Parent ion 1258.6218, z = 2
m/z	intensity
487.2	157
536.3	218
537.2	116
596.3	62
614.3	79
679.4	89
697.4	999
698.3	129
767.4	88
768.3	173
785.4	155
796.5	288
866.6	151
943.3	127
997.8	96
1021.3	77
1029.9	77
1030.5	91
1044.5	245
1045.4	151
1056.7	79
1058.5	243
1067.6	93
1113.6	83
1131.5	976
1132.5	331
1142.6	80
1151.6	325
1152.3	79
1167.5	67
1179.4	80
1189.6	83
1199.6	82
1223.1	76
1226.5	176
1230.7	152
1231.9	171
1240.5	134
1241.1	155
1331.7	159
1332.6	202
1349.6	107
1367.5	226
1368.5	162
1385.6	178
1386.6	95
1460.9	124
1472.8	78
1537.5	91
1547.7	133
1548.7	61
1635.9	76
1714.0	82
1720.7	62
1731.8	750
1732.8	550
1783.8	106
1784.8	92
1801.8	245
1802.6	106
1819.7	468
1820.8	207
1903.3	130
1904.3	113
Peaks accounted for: 487.2 = y5 | 596.3 = b6-H2O | 614.3 = b6 | 679.4 = y7-H2O | 697.4 = y7 | 698.3 = y7 13C | 767.4 = b8-H2O | 768.3 = b8-NH3 | 785.4 = b8 | 796.5 = y8 | 866.6 = y17 2+ | 1029.9 = y21 2+ | 1044.5 = y10 | 1045.4 = y10 13C | 1058.5 = y22 2+ | 1113.6 = y11-H2O | 1131.5 = y11 | 1132.5 = y11 13C | 1142.6 = y23-H2O 2+ | 1151.6 = y23 2+ | 1167.5 = b12-H2O | 1230.7 = y12 | 1331.7 = y13 | 1367.5 = b14-H2O | 1368.5 = b14-H2O 13C | 1385.6 = b14 | 1386.6 = b14 13C | 1472.8 = b15 | 1547.7 = y15 | 1548.7 = y15 13C | 1720.7 = b17 | 1731.8 = y17 | 1732.8 = y17 13C | 1801.8 = b18-H2O | 1802.6 = b18-H2O 13C | 1819.7 = b18 | 1820.8 = b18 13C
Suggested sequence: LTWGGVGNPSSETVSTM[+15.9949]VPLN[+0.9840]GAPK (90%)
PTMs: oxidation on M17 and deamidation on N21
Chemical formula: C109H174N28O38S
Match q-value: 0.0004

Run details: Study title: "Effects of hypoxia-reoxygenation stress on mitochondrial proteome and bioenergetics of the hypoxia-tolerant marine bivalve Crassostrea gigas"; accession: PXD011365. Species: Magallana gigas. Sample conditions: material: gill mitochondria; extract: phosphoprotein-enriched mitochondrial proteins. The protein sample was treated with trypsin for digestion. Fragment tolerance: 0.5 m/z.